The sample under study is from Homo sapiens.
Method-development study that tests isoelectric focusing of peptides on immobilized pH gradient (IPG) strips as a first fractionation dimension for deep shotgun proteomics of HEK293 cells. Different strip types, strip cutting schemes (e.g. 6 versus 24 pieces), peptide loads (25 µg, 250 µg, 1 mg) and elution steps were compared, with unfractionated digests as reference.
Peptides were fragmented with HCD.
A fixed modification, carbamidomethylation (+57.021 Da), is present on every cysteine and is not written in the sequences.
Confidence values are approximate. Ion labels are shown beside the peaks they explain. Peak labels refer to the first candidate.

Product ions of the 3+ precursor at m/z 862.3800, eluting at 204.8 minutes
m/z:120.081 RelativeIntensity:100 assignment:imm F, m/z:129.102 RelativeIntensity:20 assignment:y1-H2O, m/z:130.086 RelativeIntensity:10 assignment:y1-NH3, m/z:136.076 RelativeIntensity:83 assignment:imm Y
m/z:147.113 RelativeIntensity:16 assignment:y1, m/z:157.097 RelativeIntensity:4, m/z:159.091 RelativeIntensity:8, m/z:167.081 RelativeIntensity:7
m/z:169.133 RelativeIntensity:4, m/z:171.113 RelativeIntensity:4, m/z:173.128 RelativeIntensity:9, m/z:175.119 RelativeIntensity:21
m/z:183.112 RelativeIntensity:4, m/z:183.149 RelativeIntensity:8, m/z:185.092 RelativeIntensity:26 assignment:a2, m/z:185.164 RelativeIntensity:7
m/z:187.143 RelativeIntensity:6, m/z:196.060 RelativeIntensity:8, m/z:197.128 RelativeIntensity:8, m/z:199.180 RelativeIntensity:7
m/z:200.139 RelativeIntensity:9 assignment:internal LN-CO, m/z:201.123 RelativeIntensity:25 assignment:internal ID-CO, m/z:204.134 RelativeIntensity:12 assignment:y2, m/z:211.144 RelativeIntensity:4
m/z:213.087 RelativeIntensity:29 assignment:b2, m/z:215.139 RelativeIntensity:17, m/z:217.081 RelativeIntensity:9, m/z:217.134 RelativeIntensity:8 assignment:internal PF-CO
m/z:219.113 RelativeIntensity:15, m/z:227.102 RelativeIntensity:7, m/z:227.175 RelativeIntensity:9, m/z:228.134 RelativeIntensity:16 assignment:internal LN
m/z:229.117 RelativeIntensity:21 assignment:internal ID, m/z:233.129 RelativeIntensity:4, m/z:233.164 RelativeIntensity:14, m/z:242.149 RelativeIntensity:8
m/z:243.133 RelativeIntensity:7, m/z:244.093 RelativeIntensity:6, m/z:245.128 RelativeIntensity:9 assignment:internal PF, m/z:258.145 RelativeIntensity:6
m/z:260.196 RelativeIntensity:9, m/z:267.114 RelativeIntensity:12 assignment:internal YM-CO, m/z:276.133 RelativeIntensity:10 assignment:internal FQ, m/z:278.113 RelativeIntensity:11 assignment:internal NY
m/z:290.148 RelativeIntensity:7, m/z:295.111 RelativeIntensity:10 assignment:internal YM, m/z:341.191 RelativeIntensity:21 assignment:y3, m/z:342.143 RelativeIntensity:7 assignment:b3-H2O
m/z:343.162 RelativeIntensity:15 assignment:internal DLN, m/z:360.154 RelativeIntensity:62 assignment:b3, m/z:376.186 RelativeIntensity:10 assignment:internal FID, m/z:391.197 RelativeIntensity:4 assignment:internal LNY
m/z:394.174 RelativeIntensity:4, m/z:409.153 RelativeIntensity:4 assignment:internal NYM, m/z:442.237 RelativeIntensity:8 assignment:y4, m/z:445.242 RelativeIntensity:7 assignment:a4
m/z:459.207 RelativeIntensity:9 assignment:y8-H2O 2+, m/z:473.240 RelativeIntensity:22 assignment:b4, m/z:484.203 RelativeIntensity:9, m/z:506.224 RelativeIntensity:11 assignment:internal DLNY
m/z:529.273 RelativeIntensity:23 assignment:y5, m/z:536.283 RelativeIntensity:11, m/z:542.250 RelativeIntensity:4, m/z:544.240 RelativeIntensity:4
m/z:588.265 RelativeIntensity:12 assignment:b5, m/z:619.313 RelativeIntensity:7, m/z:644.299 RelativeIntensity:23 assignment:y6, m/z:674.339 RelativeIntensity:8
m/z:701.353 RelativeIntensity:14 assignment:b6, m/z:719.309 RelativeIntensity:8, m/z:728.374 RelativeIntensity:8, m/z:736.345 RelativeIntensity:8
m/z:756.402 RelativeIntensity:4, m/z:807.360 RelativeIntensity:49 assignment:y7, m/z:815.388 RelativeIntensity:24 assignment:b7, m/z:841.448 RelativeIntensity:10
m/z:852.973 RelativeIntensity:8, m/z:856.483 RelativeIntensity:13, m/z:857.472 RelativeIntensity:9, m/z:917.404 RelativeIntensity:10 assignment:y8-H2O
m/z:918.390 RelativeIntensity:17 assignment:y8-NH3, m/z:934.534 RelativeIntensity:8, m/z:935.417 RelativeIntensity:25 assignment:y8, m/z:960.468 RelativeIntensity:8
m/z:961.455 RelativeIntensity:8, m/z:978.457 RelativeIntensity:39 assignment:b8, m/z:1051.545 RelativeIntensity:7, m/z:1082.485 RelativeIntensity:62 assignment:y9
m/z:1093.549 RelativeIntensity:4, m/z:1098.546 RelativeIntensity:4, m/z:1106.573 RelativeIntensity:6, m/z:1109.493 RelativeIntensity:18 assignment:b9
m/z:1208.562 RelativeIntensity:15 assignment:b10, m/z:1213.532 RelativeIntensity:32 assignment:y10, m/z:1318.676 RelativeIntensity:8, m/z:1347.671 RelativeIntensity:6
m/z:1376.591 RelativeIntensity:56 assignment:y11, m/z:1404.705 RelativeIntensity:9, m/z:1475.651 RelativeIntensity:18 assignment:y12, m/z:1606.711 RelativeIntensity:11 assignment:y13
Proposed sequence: DPFIDLNYMVYMFQYDSTHGK at M+1 85%
Formula: C119H166N26O35S2
Calculated mass: 2583.1450 Da
Matched intensity: 72%
Cleavages seen: 19 of 20
Protein match: Glyceraldehyde-3-phosphate dehydrogenase (GAPDH, P04406)
Protein positions: 35-55
Species: Homo sapiens
Observed mass: 2584.118 Da (M+1 peak)
Stretches of unproven order: D1-P2